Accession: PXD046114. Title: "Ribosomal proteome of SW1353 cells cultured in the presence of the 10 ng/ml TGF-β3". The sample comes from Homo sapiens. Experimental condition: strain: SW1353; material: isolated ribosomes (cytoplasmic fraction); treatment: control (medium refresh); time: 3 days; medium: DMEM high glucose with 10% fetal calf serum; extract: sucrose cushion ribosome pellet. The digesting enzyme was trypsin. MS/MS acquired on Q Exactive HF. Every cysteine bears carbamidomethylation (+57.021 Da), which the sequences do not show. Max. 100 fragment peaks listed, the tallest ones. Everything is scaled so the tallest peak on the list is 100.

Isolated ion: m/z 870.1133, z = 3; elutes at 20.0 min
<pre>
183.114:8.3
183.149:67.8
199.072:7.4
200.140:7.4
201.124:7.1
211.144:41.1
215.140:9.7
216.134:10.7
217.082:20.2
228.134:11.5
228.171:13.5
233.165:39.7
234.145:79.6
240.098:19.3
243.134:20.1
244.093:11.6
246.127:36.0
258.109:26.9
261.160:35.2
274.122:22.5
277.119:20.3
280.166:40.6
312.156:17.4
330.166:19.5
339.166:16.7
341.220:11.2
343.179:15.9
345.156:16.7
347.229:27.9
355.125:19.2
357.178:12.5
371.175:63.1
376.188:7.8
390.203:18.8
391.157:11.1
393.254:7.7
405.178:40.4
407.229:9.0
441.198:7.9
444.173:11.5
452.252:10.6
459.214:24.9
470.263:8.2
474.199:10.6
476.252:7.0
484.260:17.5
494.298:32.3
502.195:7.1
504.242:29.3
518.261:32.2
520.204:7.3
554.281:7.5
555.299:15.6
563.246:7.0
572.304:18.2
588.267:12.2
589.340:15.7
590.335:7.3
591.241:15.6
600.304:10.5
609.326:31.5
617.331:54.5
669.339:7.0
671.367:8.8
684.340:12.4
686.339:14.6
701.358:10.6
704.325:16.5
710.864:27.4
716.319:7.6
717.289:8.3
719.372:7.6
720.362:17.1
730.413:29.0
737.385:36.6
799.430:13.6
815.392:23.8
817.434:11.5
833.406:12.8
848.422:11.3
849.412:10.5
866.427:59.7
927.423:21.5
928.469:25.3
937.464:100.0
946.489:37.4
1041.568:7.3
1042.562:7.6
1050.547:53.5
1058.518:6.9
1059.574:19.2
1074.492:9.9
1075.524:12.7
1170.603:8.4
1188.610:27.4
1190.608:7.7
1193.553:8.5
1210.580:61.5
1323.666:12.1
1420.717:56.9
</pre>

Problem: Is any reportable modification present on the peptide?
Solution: None.

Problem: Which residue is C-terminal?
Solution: K (lysine).

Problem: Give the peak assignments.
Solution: 234.145 -> y2 | 347.229 -> y3 | 494.298 -> y4 | 609.326 -> y5 | 737.385 -> y6 | 866.427 -> y7 | 937.464 -> y8 | 1050.547 -> y9 | 1210.580 -> y10 | 1323.666 -> y11 | 1420.717 -> y12 | 710.864 -> y12(2+) | 261.160 -> b2 | 390.203 -> b3 | 518.261 -> b4 | 617.331 -> b5 | 730.413 -> b6 | 946.489 -> b8 | 1059.574 -> b9 | 1188.610 -> b10 | 216.134 -> y2-18 | 719.372 -> y6-18 | 720.362 -> y6-17 | 848.422 -> y7-18 | 1193.553 -> y10-17 | 600.304 -> b5-17 | 799.430 -> b7-18 | 1041.568 -> b9-18 | 1170.603 -> b10-18 | 233.165 -> a2 | 183.114 -> int(LS-18) | 183.149 -> int(PL-28) | 199.072 -> int(SE-18) | 200.140 -> int(QV-28) | 201.124 -> int(LS) | 211.144 -> int(PL) | 215.140 -> int(EL-28) | 217.082 -> int(SE) | 228.134 -> int(QV) | 240.098 -> int(EQ-18) | 243.134 -> int(EL) | 244.093 -> int(QD) | 246.127 -> int(LC-28) | 258.109 -> int(EQ) | 274.122 -> int(LC) | 277.119 -> int(FE) | 312.156 -> int(LSE-18) | 330.166 -> int(LSE) | 339.166 -> int(EQV-18) | 341.220 -> int(QVL) | 357.178 -> int(EQV) | 371.175 -> int(PLC) | 376.188 -> int(DFI) | 405.178 -> int(FEQ) | 444.173 -> int(AEQD) | 470.263 -> int(EQVL) | 484.260 -> int(PLCL) | 520.204 -> int(EQDF) | 555.299 -> int(PLCLA) | 684.340 -> int(PLCLAE)

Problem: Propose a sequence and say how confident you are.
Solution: IFEQVLSELEPLCLAEQDFISK
Conf.: 99%

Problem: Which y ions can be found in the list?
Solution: y2, y3, y4, y5, y6, y7, y8, y9, y10, y11 and y12.

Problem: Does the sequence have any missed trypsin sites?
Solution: No missed sites.

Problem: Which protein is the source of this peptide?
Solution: Exocyst complex component 1 (EXOC1, Q9NV70), residues 514 to 535.

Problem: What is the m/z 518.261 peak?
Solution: The annotation at m/z 518.261 is b4, which stands for the first 4 residues (IFEQ), charge 1+.